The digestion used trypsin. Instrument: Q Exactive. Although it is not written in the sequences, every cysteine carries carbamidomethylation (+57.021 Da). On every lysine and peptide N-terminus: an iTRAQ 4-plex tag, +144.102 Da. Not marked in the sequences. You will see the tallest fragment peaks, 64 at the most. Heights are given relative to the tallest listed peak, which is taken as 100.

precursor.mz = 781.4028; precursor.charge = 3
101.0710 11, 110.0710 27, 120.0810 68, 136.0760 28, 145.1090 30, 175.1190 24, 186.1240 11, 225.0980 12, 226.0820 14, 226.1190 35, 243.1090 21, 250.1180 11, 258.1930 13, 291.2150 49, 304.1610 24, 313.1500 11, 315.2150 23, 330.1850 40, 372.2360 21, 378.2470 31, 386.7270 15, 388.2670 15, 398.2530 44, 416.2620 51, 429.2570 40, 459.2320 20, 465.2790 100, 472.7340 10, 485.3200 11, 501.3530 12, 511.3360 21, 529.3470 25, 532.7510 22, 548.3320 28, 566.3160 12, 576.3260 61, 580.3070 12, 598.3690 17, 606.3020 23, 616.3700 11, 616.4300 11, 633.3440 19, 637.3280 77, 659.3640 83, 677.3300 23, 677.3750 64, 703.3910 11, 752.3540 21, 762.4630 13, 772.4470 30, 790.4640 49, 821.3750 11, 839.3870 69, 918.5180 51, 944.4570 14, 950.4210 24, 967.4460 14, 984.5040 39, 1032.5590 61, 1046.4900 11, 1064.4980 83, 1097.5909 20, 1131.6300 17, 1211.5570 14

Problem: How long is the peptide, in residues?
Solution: 19 amino acid residues.

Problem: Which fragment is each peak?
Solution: 101.0710 is imm. Q, 120.0810 is imm. F, 145.1090 is cleaved tag, 226.1190 is internal PQ, 243.1090 is internal QN, 258.1930 is b1, 291.2150 is y1, 313.1500 is internal PQS, 315.2150 is b2, 378.2470 is y2, 429.2570 is b3, 465.2790 is y3, 532.7510 is y9^2, 548.3320 is a4, 576.3260 is b4, 580.3070 is y4, 637.3280 is y5, 659.3640 is b5-H2O, 677.3750 is b5, 752.3540 is y6, 762.4630 is a6, 772.4470 is b6-H2O, 790.4640 is b6, 821.3750 is y7-H2O, 839.3870 is y7, 918.5180 is b7, 950.4210 is y8-NH3, 967.4460 is y8, 1032.5590 is b8, 1046.4900 is y9-H2O, 1064.4980 is y9, 1131.6300 is b9, 1211.5570 is y10

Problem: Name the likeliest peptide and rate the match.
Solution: IGNFTIQNVFPQSDGDSSK (prob. 99%)

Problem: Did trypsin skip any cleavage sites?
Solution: Zero missed sites.

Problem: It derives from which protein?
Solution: Heat shock 70 kDa protein 4L (Hspa4l, P48722), residues 459 to 477.